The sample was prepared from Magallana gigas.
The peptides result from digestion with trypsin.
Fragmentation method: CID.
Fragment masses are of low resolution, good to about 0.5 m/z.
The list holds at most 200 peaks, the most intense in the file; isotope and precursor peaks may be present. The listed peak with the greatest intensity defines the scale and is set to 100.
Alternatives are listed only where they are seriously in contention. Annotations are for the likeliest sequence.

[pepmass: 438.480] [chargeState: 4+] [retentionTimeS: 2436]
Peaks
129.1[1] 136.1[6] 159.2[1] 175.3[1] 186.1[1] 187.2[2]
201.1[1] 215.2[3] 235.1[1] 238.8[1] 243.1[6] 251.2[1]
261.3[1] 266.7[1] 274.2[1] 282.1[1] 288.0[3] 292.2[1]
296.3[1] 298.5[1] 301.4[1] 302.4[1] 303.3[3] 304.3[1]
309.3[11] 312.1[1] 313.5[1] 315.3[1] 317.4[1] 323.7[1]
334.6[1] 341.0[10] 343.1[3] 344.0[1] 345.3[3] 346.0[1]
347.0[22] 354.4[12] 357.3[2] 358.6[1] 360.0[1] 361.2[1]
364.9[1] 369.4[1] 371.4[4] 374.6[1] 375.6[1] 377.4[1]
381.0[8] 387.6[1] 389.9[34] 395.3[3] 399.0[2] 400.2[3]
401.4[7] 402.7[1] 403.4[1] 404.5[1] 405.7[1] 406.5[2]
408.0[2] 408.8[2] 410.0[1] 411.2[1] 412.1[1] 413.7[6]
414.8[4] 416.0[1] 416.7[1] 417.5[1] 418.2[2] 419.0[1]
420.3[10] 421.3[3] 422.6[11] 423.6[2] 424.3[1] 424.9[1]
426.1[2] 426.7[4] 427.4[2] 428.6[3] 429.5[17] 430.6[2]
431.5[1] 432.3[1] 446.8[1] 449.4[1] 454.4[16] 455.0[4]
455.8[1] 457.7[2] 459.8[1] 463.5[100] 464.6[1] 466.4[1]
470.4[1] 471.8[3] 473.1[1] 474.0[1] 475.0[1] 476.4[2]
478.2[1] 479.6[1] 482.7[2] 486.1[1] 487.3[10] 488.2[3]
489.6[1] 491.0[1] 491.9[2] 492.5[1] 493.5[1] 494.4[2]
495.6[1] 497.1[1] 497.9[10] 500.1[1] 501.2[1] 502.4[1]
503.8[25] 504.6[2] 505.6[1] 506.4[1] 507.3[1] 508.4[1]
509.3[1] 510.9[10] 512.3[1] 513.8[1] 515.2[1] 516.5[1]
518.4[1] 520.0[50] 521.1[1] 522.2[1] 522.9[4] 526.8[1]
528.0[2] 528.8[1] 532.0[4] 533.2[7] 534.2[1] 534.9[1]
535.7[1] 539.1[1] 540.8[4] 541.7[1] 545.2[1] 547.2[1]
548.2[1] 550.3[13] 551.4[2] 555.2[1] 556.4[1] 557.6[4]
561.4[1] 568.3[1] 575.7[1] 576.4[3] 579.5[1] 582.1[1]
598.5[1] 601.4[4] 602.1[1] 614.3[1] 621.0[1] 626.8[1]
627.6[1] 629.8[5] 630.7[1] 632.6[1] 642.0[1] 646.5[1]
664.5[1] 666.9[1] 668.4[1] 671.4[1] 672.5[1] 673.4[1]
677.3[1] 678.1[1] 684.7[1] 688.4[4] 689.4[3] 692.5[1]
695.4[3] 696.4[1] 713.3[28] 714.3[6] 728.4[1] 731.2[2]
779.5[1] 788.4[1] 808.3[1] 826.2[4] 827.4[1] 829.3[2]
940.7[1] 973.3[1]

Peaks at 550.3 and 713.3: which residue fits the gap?
Gap of 163.0 observed, consistent with residue mass 163.1 for tyrosine (Y).

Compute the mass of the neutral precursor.
Evaluating 4 × (m/z − 1.00728) gives 1749.891 Da.

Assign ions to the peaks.
354.4: y6 2+, 389.9: y7 2+ +A, 463.5: y8 2+ +M[+15.9949], 309.3: y8 3+, 520.0: y9 2+ +L, 347.0: y9 3+, 601.4: y10 2+ +Y, 420.3: y11 3+ +G, 503.8: y13 3+ +YS, 243.1: b2 +LE, 550.3: b5 +YSG, 713.3: b6 +Y, 826.2: b7 +L, 413.7: b7 2+, 487.3: b8 2+ +M[+15.9949], 522.9: b9 2+ +A, 695.4: b6-H2O, 215.2: a2, 136.1: Y immonium, 696.4: b6-H2O 13C, 714.3: b6 13C, 827.4: b7 13C

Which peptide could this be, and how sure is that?
  LEYSGYLM[+15.9949]AGRPIHK 0.99

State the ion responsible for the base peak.
m/z 463.5, ion y8 2+, the last 8 residues (MAGRPIHK), charge 2+.

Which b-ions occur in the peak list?
b2, b5, b6, b7, b8 and b9.

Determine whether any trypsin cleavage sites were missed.
There are none.

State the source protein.
Uncharacterized protein (CGI_10013854, K1QZ53), residues 347 to 361; it is shared, with other genes numbering 4.